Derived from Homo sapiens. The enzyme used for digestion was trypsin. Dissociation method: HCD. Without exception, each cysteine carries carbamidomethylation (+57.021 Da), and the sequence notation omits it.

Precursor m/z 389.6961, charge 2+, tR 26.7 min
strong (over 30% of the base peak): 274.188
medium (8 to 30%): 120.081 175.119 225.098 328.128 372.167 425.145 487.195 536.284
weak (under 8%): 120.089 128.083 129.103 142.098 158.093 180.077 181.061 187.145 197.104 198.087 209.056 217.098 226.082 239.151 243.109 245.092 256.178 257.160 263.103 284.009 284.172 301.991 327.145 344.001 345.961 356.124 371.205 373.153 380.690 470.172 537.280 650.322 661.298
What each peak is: immonium F (120.08) | y1-NH3 (158.09) | y1 (175.12) | b2-H2O (225.10) | b2-NH3 (226.08) | b2 (243.11) | y2-H2O (256.18) | y2-NH3 (257.16) | int(FD) (263.10) | y2 (274.19) | y3-H2O (371.21) | b3-H2O (372.17) | b3-NH3 (373.15) | p-H2O(2+) (380.69) | b4-H2O (487.20) | y4 (536.28) | y5 (650.32)
Potential peptides:
1) QNFDVR	fairly high, 95%
PTMs: none | Mass error: +0.9 ppm | Matched intensity: 77% | Bonds covered: 4 of 5 | Source protein: Sarcoplasmic/endoplasmic reticulum calcium ATPase regulator ARLN (ARLN, Q8WVX3) | Position in protein: 26-31 | Species: Homo sapiens | Measured neutral mass: 777.378 Da | Order not shown by the fragments: F3-D4